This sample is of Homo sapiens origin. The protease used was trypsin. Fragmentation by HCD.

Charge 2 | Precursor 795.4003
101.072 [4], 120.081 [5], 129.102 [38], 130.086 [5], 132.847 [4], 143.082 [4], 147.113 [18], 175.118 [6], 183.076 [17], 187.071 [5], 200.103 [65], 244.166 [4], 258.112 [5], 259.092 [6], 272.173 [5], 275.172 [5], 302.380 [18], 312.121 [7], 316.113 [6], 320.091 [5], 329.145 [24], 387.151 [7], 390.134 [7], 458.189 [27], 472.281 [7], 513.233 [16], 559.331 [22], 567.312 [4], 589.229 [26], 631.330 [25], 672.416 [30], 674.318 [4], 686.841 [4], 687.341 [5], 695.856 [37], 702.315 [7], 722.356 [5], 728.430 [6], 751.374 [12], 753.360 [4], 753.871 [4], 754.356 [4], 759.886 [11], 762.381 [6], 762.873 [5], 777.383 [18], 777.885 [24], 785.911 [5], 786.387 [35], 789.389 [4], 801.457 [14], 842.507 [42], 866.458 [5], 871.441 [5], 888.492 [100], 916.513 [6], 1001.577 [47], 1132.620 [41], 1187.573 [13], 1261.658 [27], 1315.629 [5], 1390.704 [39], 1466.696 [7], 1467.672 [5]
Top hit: AQEEMISELRQQK
Certainty: 0.99
Modified residues: none | Molecular formula: C65H112N20O24S | Calculated monoisotopic mass: 1588.7879 Da | Precursor error: -1.2 ppm | Taxon: Homo sapiens | Order taken from the database: none
Annotated peaks: {"101.072": "imm(Q)", "129.102": "y1-H2O+", "130.086": "y1-NH3+", "147.113": "y1+", "183.076": "b2-NH3+", "200.103": "b2+", "259.092": "internal EE", "275.172": "y2+", "312.121": "b3-NH3+", "329.145": "b3+", "387.151": "internal QEE", "390.134": "internal EEM", "458.189": "b4+", "559.331": "y4+", "589.229": "b5+", "631.330": "y10++", "672.416": "y5+", "674.318": "a6+", "686.841": "y11-H2O++", "687.341": "y11-NH3++", "695.856": "y11++", "702.315": "b6+", "722.356": "b12++", "751.374": "y12-NH3++", "759.886": "y12++", "786.387": "p-H2O++", "801.457": "y6+", "888.492": "y7+", "1001.577": "y8+", "1132.620": "y9+", "1187.573": "b10+", "1261.658": "y10+", "1315.629": "b11+", "1390.704": "y11+"}